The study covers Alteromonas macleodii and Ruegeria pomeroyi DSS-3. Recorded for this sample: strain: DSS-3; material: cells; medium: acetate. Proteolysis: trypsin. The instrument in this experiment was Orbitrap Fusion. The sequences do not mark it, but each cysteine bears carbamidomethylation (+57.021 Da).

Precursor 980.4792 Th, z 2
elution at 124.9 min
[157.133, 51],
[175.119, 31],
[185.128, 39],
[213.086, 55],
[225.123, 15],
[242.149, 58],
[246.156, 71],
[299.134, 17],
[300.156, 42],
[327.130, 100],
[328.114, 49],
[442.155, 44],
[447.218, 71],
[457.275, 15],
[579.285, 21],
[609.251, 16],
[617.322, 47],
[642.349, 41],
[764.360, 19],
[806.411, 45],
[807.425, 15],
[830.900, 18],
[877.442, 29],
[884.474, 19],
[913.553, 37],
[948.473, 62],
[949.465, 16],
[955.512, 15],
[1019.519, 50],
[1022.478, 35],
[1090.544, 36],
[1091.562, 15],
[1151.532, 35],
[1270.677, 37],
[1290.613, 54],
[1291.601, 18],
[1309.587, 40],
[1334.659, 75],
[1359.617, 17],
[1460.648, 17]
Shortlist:
  AIDPDNPFAAALM[Oxidation]GLKEGN (near certain, 99%)
Mods: oxidation on M13; Theoretical neutral mass: 1958.9408 Da; From protein: Helicase, putative (SPO1417, Q5LTJ7); Order not shown by the fragments: A1-I2, P4-N6, P7-F8, G14-L15, K16-N19
Ion assignments: {"327.130": "PDN internal", "1334.659": "y(13)", "447.218": "y(4)", "948.473": "y(9)", "157.133": "a(2)", "1019.519": "y(10)", "328.114": "DPD internal", "617.322": "y(6)", "442.155": "DPDN internal", "300.156": "b(3)", "185.128": "b(2)", "1270.677": "y(13)-64", "1090.544": "y(11)", "877.442": "y(8)", "764.360": "y(7)", "830.900": "y(16)^2", "609.251": "b(6)-17", "955.512": "y(10)-64"}